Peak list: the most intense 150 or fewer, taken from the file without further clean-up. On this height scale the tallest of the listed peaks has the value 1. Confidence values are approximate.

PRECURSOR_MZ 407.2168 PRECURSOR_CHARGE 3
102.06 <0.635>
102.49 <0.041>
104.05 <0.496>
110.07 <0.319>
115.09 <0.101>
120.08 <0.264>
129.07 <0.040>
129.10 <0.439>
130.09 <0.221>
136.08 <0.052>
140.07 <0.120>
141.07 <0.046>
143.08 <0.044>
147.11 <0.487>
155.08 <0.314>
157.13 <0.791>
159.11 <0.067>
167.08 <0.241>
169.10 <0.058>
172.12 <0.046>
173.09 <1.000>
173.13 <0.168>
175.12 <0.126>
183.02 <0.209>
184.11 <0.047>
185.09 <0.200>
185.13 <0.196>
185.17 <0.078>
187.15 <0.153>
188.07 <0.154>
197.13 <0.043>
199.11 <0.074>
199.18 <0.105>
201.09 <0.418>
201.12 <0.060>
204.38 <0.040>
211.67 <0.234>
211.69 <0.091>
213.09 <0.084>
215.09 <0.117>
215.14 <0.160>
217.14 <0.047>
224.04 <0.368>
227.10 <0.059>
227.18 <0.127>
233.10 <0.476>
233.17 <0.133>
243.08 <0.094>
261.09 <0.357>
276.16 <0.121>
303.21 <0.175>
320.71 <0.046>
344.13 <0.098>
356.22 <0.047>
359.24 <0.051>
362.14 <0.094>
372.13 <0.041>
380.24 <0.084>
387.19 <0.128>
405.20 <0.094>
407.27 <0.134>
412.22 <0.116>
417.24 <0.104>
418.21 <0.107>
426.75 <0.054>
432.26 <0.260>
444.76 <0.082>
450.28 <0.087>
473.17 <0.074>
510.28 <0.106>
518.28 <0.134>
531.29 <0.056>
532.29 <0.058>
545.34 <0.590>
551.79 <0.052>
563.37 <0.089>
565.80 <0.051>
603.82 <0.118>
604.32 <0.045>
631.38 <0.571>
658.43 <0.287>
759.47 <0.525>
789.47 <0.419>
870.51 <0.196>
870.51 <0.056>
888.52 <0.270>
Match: AEMETLLERK
Posterior probability: 99%
Matched intensity: 42%
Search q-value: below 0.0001
Neutral mass: 1218.629 Da
Order taken from the database: A1-E2
Peaks accounted for: 102.06 [immonium E], 104.05 [immonium M], 129.10 [y1-H2O], 130.09 [y1-NH3], 147.11 [y1], 173.09 [a2], 201.09 [b2], 303.21 [y2], 320.71 [y5-H2O²⁺], 344.13 [int. MET-H2O], 356.22 [int. LLE], 362.14 [int. MET], 380.24 [y6²⁺], 432.26 [y3], 444.76 [y7²⁺], 510.28 [y8²⁺], 545.34 [y4], 565.80 [y9-H2O²⁺], 658.43 [y5], 759.47 [y6], 870.51 [y7-H2O], 888.52 [y7]

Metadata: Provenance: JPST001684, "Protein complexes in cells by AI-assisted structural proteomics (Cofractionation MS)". Taxonomy: Bacillus subtilis subsp. subtilis str. 168. Conditions of this sample: strain: 168. The enzyme used for digestion was trypsin. Which instrument? Q Exactive.